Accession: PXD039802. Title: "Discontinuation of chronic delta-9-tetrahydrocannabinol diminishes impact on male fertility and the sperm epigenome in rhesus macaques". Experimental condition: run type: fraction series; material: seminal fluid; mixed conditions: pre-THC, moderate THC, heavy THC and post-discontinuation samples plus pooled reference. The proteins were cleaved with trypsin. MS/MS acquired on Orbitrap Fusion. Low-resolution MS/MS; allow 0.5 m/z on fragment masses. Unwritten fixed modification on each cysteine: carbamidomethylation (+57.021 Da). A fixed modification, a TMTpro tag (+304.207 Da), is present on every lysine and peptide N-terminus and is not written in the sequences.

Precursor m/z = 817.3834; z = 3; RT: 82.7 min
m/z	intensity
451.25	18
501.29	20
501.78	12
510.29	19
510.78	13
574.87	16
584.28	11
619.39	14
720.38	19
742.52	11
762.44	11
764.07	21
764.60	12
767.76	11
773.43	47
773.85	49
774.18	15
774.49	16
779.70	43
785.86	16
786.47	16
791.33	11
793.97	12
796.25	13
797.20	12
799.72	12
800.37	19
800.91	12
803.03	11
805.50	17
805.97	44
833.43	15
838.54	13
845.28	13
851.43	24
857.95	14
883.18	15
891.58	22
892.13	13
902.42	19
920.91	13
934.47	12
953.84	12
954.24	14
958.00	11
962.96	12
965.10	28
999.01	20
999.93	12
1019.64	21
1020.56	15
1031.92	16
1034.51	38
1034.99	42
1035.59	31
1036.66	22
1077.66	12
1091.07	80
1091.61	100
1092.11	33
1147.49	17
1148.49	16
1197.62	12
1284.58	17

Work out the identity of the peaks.
m/z 720.38: y6+
m/z 851.43: y7+ +M
m/z 1197.62: y10+ +CSV
m/z 1284.58: y11+ +S
m/z 619.39: b2+ +WQ
m/z 1019.64: b6+
m/z 800.37: b11++
m/z 934.47: b13++ +MH
m/z 999.01: b14++ +E
m/z 1034.51: b15++ +A
m/z 1091.07: b16++ +L
m/z 773.85: b17+++ +H
m/z 833.43: y7-H2O+
m/z 786.47: b4-H2O+
m/z 1020.56: b6+ isotope

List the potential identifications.
1) WQQGNTFSCSVMHEALHN | confident, 99%

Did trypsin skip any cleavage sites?
None were missed.